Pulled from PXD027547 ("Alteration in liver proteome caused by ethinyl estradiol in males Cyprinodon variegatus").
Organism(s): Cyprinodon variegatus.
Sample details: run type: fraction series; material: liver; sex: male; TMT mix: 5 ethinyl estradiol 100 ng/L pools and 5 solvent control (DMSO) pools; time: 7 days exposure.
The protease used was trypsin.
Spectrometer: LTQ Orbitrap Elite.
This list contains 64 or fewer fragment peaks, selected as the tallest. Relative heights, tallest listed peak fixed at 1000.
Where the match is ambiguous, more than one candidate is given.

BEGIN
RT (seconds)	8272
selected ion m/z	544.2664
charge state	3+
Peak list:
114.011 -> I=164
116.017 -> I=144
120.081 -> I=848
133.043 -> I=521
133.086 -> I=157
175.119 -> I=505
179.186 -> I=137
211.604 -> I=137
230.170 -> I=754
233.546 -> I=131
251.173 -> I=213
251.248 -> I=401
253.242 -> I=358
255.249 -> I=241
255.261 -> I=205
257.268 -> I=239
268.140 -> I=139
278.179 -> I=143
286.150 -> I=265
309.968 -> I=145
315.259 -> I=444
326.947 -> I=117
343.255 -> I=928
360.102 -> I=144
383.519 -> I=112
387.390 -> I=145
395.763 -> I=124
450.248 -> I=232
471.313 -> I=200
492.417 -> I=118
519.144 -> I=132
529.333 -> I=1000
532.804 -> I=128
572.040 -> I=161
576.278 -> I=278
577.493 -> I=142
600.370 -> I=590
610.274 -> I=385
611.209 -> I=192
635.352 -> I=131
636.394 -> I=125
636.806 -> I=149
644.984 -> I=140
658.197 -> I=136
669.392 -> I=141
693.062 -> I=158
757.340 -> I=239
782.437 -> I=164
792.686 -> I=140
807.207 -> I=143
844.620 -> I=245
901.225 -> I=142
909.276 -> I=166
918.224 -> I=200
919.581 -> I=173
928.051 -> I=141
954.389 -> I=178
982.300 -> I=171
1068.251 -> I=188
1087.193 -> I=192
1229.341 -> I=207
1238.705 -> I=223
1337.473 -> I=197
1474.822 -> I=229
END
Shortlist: {"(tmt)-IWAC(cam)NFC(cam)FQR": 0.99}
Theoretical neutral mass: 1629.7747 Da; Precursor error: +1.6 ppm; Intensity explained: 43%; Backbone bonds with an ion: 7 of 9; Order not shown by the fragments: C4-N5, F8-Q9
What each peak is:
Imm-F 120.081
Imm-C(cam) 133.043
y_1+ 175.119
intact tag 230.170
y_2-NH3+ 286.150
a_1+ 315.259
b_1+ 343.255
y_3+ 450.248
b_2+ 529.333
b_3+ 600.370
y_4+ 610.274
y_5+ 757.340